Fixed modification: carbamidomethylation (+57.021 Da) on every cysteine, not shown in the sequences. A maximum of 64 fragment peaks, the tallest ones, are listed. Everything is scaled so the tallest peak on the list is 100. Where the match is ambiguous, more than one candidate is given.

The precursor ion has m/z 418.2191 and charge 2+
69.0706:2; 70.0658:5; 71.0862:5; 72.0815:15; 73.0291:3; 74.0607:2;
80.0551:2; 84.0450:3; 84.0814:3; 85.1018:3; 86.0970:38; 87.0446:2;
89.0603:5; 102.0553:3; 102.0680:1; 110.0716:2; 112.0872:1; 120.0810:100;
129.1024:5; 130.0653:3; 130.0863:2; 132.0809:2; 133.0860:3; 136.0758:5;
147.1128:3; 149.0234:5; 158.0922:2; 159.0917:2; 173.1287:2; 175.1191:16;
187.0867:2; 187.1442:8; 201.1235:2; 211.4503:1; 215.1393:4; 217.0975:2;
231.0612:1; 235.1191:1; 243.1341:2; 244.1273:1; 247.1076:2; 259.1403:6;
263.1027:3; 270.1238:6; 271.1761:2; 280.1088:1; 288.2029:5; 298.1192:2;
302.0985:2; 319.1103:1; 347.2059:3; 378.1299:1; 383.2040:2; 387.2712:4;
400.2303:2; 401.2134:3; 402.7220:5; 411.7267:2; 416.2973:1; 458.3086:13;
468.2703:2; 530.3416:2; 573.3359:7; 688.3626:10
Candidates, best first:
- FDDALVR (0.90)
- FDDAVLR (0.05)
The peaks leave doubt about the order of one residue pair.
PTMs: none | Formula: C37H58N10O12 | Calculated monoisotopic mass: 834.4236 Da | Explained intensity: 60% | Bonds covered: 5 of 6 | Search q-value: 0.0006 | Source protein: Isocitrate dehydrogenase kinase/phosphatase (aceK, A0A1K0IS12) | Position in protein: 398-404 | Stretches of unproven order: L5-V6
Fragment matches for the leading candidate:
* 72.0815 = imm(V)
* 86.0970 = imm(L/I)
* 112.0872 = imm(R-17)
* 120.0810 = imm(F)
* 158.0922 = y1-17
* 175.1191 = y1
* 231.0612 = internal DD
* 263.1027 = b2
* 302.0985 = internal DDA
* 378.1299 = b3
* 387.2712 = y3
* 458.3086 = y4
* 573.3359 = y5
* 688.3626 = y6

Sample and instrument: The sample derives from Cupriavidus necator H16. Conditions of this sample: strain: H16 (DSM 428); genome: GCA_000009285.2; material: whole cells; setting: chemostat steady state; medium: minimal medium, ammonium limitation (fructose carbon source); dilution rate: 0.25 per hour. Enzyme: trypsin. The peptide ions were fragmented by HCD; the mass spectrometer was Q Exactive HF.